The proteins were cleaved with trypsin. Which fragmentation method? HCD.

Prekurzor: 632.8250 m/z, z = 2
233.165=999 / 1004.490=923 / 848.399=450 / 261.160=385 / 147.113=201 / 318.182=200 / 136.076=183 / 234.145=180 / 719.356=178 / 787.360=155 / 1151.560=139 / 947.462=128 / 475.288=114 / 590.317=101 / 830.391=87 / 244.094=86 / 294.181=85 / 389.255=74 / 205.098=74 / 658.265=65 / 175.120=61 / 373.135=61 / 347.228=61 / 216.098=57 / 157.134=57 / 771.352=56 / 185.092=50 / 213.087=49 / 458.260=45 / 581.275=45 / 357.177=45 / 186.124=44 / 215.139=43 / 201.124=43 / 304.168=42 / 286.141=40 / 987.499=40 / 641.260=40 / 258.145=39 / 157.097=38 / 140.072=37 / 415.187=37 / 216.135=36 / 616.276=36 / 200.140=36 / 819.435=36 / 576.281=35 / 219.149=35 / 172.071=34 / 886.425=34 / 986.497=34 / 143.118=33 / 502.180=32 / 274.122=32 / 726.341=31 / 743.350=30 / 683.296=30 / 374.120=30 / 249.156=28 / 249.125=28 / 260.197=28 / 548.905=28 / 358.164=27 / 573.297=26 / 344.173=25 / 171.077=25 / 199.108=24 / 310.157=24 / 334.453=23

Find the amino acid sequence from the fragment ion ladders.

A neutral mass of 1263.635 Da follows from the precursor at m/z 632.8250 with charge 2+.

Start at 19.018 (water plus a proton) and follow the y series from the C-terminus:
y1 147.113: +128.095 = K
y2 234.145: +87.032 = S
y3 347.228: +113.083 = L/I
y4 475.288: +128.060 = Q
y5 590.317: +115.029 = D
y6 719.356: +129.039 = E
y7 848.399: +129.043 = E
y8 947.462: +99.063 = V
y9 1004.490: +57.028 = G
y10 1151.560: +147.070 = F
From: last y ion; to: whole peptide (MH+); difference: 113.08 = L/I

With a proton (1.007) as the starting point, the b ladder from the N-terminus reads:
b2 261.160: +260.153 = possibly F + L/I (order not shown)
b3 318.182: +57.022 = G

For the matched peptide, LFGVEEDQISK, the calculated mass is 1263.635 Da. The masses do not tell L from I, so that choice is not read from the ladders.

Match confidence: 0.99
Fragment matches: 147.11 (y1), 157.10 (int GV), 201.12 (int IS), 205.10 (int FG), 216.10 (int DQ-CO), 216.14 (y2-H2O), 233.17 (a2), 234.15 (y2), 244.09 (int DQ), 261.16 (b2), 286.14 (int GVE), 304.17 (int FGV), 318.18 (b3), 347.23 (y3), 357.18 (int DQI), 358.16 (int VEE), 373.14 (int EDQ), 374.12 (int EED), 458.26 (y4-NH3), 475.29 (y4), 502.18 (int EEDQ), 576.28 (y10++), 590.32 (y5), 719.36 (y6), 830.39 (y7-H2O), 848.40 (y7), 947.46 (y8), 1004.49 (y9), 1151.56 (y10)